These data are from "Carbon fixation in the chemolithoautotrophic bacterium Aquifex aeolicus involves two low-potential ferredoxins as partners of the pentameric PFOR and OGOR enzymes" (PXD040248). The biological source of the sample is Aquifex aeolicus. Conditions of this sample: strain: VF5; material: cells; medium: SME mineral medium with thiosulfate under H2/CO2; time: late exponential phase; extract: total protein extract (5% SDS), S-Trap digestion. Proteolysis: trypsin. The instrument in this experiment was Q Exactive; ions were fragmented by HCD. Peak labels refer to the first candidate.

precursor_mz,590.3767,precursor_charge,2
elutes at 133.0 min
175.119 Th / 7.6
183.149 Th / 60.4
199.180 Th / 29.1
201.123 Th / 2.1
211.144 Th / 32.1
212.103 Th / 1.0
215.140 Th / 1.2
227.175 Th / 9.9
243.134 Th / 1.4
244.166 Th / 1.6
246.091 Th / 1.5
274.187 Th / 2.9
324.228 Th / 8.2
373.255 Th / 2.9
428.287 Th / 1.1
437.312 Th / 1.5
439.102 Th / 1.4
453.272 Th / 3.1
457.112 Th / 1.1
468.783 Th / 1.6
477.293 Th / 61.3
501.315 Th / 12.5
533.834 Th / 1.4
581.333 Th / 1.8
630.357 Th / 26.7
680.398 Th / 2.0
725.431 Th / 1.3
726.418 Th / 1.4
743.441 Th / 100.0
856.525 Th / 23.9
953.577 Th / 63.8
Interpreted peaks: 175.119 = y1; 274.187 = y2; 373.255 = y3; 501.315 = y4; 630.357 = y5; 743.441 = y6; 856.525 = y7; 953.577 = y8; 477.293 = y8(2+); 533.834 = y9(2+); 227.175 = b2; 324.228 = b3; 437.312 = b4; 725.431 = y6-H2O; 726.418 = y6-NH3; 468.783 = y8-NH3(2+); 199.180 = a2; 183.149 = LP-CO internal; 211.144 = LP internal; 215.140 = LE-CO internal; 243.134 = LE internal; 453.272 = PILE internal; 581.333 = PILEQ internal; 680.398 = PILEQV internal
Candidate: LLPILEQVVR
Probability correct: 99%
Modifications: none; Formula: C55H98N14O14; Calculated mass: 1178.7387 Da; Error: +0.1 ppm; Explained intensity: 98%; Source protein: Chaperonin GroEL (groEL, O67943); Protein positions: 233-242